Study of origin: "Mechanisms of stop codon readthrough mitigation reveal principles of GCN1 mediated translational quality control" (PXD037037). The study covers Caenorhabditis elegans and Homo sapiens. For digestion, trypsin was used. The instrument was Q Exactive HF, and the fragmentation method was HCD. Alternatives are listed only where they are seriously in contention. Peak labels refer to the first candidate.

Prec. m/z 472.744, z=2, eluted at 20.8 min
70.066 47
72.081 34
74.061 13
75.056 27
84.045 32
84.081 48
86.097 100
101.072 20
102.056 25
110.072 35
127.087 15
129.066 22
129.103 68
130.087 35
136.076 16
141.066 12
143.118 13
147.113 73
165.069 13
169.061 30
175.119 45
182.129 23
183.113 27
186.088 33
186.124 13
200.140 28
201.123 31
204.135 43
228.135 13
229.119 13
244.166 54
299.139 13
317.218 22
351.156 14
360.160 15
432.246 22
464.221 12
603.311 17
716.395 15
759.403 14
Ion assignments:
m/z 147.113: y1
m/z 204.135: y2
m/z 317.218: y3
m/z 432.246: y4
m/z 759.403: y7
m/z 186.088: b2
m/z 129.103: y1-H2O
m/z 130.087: y1-NH3
m/z 186.124: y2-H2O
m/z 169.061: b2-NH3
m/z 72.081: immonium V
m/z 84.045: immonium Q-NH3
m/z 84.081: immonium K-NH3
m/z 86.097: immonium L/I
m/z 101.072: immonium Q
Sequence: GQNNVDLGK (0.99)
Modified residues: none | Calculated monoisotopic mass: 943.4723 Da | Matched intensity: 51% | Bond coverage: 5 of 8 | Residues whose order the peaks leave open: G1-Q2, N3-V5